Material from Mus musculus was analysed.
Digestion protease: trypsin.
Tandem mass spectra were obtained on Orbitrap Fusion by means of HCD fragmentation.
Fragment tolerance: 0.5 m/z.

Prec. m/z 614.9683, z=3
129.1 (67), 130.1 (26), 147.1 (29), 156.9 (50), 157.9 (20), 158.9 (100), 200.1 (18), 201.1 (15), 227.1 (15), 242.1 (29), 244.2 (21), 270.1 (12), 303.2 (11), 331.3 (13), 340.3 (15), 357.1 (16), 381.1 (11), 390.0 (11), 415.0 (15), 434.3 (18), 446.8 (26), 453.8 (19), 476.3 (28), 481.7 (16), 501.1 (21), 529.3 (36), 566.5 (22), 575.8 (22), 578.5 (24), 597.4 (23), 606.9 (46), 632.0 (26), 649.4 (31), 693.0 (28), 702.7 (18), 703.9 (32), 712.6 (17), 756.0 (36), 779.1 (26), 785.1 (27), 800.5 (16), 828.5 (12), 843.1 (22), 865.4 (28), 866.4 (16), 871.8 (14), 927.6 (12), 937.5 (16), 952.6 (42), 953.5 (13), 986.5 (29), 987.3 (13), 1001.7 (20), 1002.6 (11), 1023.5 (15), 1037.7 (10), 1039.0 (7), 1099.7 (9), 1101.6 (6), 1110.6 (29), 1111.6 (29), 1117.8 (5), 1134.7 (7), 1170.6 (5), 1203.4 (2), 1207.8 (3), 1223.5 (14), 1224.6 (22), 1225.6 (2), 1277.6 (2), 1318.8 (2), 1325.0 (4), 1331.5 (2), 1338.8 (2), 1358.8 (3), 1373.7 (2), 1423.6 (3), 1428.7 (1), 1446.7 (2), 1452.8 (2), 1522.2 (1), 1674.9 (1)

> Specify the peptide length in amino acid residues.
19 residues in total.

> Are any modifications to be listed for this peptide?
No, nothing to report.

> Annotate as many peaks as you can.
147.1 (y1 +K) | 649.4 (y6) | 390.0 (y7++ +E) | 865.4 (y8 +S) | 952.6 (y9 +S) | 1023.5 (y10 +A) | 1110.6 (y11 +S) | 1223.5 (y12 +L) | 1423.6 (y14 +SI) | 712.6 (y14++) | 756.0 (y15++ +S) | 843.1 (y17++ +SS) | 871.8 (y18++ +G) | 158.9 (b2 +TG) | 129.1 (y1-H2O) | 200.1 (y2-H2O) | 866.4 (y8 isotope) | 953.5 (y9 isotope)

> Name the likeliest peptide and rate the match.
TGSSSSILSASSESSEKAK
Assignment confidence: 0.99
Not ruled out: none close

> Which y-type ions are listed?
y1, y6, y7, y8, y9, y10, y11, y12, y14, y15, y17 and y18.

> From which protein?
Adenomatous polyposis coli protein (Apc, Q61315), residues 2567 to 2585.

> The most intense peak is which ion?
You are looking at b2 at m/z 158.9, which corresponds to the first 2 residues (TG), charge 1+.